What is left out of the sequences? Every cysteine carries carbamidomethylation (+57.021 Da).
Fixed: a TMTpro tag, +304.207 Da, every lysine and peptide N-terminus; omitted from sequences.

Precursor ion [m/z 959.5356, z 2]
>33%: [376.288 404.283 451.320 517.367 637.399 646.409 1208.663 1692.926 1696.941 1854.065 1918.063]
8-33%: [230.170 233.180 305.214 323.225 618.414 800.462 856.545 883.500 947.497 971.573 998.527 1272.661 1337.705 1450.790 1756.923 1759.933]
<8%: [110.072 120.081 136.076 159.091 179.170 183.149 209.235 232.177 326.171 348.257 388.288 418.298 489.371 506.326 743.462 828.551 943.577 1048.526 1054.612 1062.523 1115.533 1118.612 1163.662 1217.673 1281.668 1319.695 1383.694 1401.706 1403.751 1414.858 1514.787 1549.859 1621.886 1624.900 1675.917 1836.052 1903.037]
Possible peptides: {"VIEPIDM[+15.9949]YWK": "99%"}
Modifications: oxidation on M7
Formula: C78[13C]14H142N14[15N]4O23S
Explained intensity: 66%
Backbone bonds with an ion: 9 of 9
Taxon: Python bivittatus
What each peak is:
ion	m/z
imm(Y)	136.08
imm(W)	159.09
cleaved tag	305.21
int PID	326.17
a1	376.29
b1	404.28
y1	451.32
a2	489.37
b2	517.37
a3	618.41
y2	637.40
b3	646.41
b4	743.46
y3	800.46
a5	828.55
b5	856.55
y4-CH4SO	883.50
a6	943.58
y4	947.50
b6	971.57
y5-CH4SO	998.53
b7-CH4SO	1054.61
y5	1062.52
b7	1118.61
y7-CH4SO	1208.66
b8-CH4SO	1217.67
y7	1272.66
b8	1281.67
y8-CH4SO	1337.71
y8-H2O	1383.69
y8	1401.71
b9-CH4SO	1403.75
y9-CH4SO	1450.79
y9	1514.79
precursor	1918.06

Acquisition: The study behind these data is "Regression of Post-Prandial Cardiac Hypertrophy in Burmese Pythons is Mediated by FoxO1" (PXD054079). Species sampled: Python bivittatus. Recorded for this sample: material: heart ventricle tissue; mixed: pooled feeding timepoints (TMT multiplex). Proteolysis was carried out with trypsin. Instrument = Q Exactive HF-X. Fragments with a clear isotope pattern were recalculated as singly charged ions.